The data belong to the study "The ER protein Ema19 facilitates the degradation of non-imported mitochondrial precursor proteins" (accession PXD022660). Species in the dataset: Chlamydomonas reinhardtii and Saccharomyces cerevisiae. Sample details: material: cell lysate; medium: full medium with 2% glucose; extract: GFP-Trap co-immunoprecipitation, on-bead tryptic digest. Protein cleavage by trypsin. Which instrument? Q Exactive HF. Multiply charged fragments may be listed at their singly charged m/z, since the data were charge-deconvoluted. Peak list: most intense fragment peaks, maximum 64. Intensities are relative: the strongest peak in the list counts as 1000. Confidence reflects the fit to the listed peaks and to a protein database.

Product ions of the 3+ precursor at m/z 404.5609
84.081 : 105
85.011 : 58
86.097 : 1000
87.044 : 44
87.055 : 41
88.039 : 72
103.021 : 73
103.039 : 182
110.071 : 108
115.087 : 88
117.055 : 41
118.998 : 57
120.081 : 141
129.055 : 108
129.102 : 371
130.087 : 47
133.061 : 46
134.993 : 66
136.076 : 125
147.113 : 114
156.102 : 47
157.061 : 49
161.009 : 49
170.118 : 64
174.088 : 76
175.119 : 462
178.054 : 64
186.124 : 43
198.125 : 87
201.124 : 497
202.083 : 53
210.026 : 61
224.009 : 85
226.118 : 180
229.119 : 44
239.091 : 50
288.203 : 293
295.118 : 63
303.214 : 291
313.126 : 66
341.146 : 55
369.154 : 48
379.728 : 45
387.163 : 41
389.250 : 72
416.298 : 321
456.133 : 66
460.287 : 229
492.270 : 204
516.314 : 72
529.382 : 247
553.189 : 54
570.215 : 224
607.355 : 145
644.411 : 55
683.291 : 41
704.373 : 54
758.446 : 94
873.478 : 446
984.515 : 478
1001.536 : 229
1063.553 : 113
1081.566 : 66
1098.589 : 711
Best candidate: IPQDNDLIKR
Reliability: very likely, 90%
Not ruled out: -
Mods: none
Elemental formula: C52H90N16O17
Monoisotopic mass: 1210.6670 Da
Precursor mass error: -5.0 ppm
Intensity explained: 62%
Cleavages seen: 9 of 9
Organism: Saccharomyces cerevisiae
Neutral mass: 1210.661 Da
Fragment ions: 84.081 [imm. K-NH3], 86.097 [imm. L/I], 87.055 [imm. N], 88.039 [imm. D], 175.119 [y1], 198.125 [PQ-CO internal], 201.124 [DL-CO internal], 226.118 [PQ internal], 229.119 [DL internal], 303.214 [y2], 341.146 [PQD internal], 379.728 [y6^2+], 416.298 [y3], 492.270 [y8-H2O^2+], 529.382 [y4], 570.215 [PQDND internal], 644.411 [y5], 758.446 [y6], 873.478 [y7], 984.515 [y8-NH3], 1001.536 [y8], 1081.566 [y9-NH3], 1098.589 [y9]